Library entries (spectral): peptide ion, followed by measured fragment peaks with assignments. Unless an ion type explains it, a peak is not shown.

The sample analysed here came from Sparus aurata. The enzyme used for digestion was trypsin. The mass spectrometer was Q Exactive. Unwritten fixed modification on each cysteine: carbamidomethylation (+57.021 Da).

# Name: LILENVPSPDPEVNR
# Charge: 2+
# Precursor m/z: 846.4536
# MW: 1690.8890
       mz Abundance       ion
 1010.484    100.00        y9
  614.322     64.11        y5
  227.174     17.83        b2
  357.175     15.50 internal-LEN
  199.179     13.12        a2
  244.091      9.58 internal-EN
  456.243      9.13 internal-LENV
  243.133      8.20 internal-LE
  682.408      7.54        b6
  175.118      7.00        y1
  826.402      6.36        y7
 1109.552      6.34       y10
 1223.595      5.65       y11
  343.159      5.15 internal-ENV
  186.123      5.00 internal-NV-CO
  340.258      4.86        b3
  913.436      4.61        y8
  583.343      4.50        b5
  566.317      4.45    b5-NH3
  388.228      3.96        y3
  993.466      3.95    y9-NH3
  356.217      3.57 internal-ILE
  215.138      3.57 internal-LE-CO
  226.081      3.47 internal-EN-H2O
 1352.635      3.35       y12
  992.473      3.26    y9-H2O
  469.300      3.05        b4
  665.384      3.04    b6-NH3
  470.259      3.01 internal-ILEN
  729.354      2.82        y6
  214.117      2.78 internal-NV
$$$$
Chance of being right: 0.99

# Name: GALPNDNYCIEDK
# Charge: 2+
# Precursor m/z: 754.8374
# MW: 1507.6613
       mz Abundance       ion
  634.263    100.00     y10^2
 1267.517     58.96       y10
 1170.468     44.39        y9
  262.138     36.36        y2
  664.293     35.87        y5
  129.102     35.52    y1-H2O
  147.112     35.29        y1
  212.102     33.70 internal-PN
 1056.422     29.29        y8
  941.399     27.90        y7
  327.128     22.41 internal-PND
  827.354     22.21        y6
  373.170     19.67    y3-H2O
  391.180     19.21        y3
  625.750     18.67 y10-NH3^2
  130.086     16.85    y1-NH3
  242.149     14.73        b3
  604.230     11.98 internal-PNDNY
  129.066     11.22        b2
  504.265     11.10        y4
  691.306     10.53 y11^2 iso1
  441.172      9.82 internal-PNDN
  243.133      9.41 internal-IE
  136.075      8.60 immonium Y
  184.107      8.03 internal-PN-CO
 1153.435      8.00    y9-NH3
  215.138      7.59 internal-IE-CO
  690.807      7.56     y11^2
  764.263      7.16 internal-PNDNYC
 1250.494      5.99   y10-NH3
$$$$
Chance of being right: 0.99

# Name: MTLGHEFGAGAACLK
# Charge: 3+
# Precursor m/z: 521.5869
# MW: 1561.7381
       mz Abundance       ion
  129.102    100.00    y1-H2O
  147.112     71.77        y1
  110.071     69.32 immonium H
  120.081     58.55 immonium F
  130.086     44.64    y1-NH3
  619.321     40.79        y6
  894.446     37.19        y9
  747.379     32.49        y8
  205.100     31.93        a2
  491.263     28.99        y4
  260.196     24.35        y2
  420.225     21.58        y3
  133.043     21.48 immonium C(cam)
 1023.489     20.95       y10
  716.354     19.24     y14^2
  233.094     17.89        b2
  580.777     17.48     y11^2
  308.170     16.50 internal-LGH
  324.129     15.80 internal-GHE
  609.287     14.20     y12^2
  409.217     12.60 internal-TLGH
$$$$
Chance of being right: 0.99

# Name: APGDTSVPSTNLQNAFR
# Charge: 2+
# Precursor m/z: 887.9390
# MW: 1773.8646
       mz Abundance       ion
 1147.580    100.00       y10
  270.107     18.29 internal-PGD
  155.081     11.67 internal-PG
  610.280     11.30    b7-H2O
  371.154      9.23 internal-PGDT
 1333.686      8.88       y12
  600.296      8.37        a7
  341.144      7.98        b4
  628.290      6.73        b7
  175.118      6.11        y1
  226.118      5.52        b3
  141.102      5.51        a2
 1246.651      5.34       y11
  127.086      4.89 internal-PG-CO
 1434.735      4.62       y13
  511.213      4.48    b6-H2O
  442.192      4.30        b5
 1130.556      4.05   y10-NH3
  169.097      3.45        b2
 1606.770      3.29       y15
  862.448      2.72        y7
 1050.527      2.65        y9
  414.197      2.50        a5
  529.223      2.40        b6
$$$$
Chance of being right: 0.99